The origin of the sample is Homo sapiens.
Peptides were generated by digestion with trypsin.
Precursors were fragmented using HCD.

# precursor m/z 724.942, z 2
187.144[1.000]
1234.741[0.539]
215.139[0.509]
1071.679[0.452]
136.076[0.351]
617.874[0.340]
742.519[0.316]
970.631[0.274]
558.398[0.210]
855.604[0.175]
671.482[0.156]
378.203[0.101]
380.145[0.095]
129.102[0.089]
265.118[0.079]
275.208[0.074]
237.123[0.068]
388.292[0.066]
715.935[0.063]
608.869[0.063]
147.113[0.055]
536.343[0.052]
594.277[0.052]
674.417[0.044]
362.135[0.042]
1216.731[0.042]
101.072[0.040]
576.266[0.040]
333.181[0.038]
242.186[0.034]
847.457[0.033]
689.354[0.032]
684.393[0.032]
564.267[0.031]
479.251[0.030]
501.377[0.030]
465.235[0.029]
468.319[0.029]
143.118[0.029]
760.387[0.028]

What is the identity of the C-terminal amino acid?
Lysine [K].

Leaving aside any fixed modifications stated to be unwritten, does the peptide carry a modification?
None to report.

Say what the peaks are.
ion	m/z
y1 +K	147.113
y2 +K	275.208
y3 +L	388.292
y4 +L	501.377
y5 +G	558.398
y6 +I	671.482
y7 +A	742.519
y8 +I	855.604
y9 +D	970.631
y10 +T	1071.679
y10++	536.343
y11 +Y	1234.741
y11++	617.874
y12++ +L	674.417
b2 +TL	215.139
b3 +Y	378.203
b4 +T	479.251
b5 +D	594.277
y1-H2O	129.102
y11-H2O	1216.731
y11-H2O++	608.869
b5-H2O	576.266
b6-H2O	689.354
b7-H2O	760.387
a2	187.144
prec-H2O++	715.935
internal YT-CO	237.123
internal LK	242.186
internal YT	265.118
internal YTD-H2O	362.135
internal YTD	380.145
Y immonium	136.076

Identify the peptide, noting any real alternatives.
TLYTDIAIGLLKK
Est. probability: 0.99
Not ruled out: -

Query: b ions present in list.
b2, b3, b4 and b5.

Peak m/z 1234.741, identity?
You are looking at y11 at m/z 1234.741, which corresponds to the last 11 residues (YTDIAIGLLKK), charge 1+.

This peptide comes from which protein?
Probable ATP-dependent RNA helicase DHX35 (DHX35, Q9H5Z1), residues 182 to 194.

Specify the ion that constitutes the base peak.
m/z 187.144 = a2; the first 2 residues (TL), charge 1+, minus CO.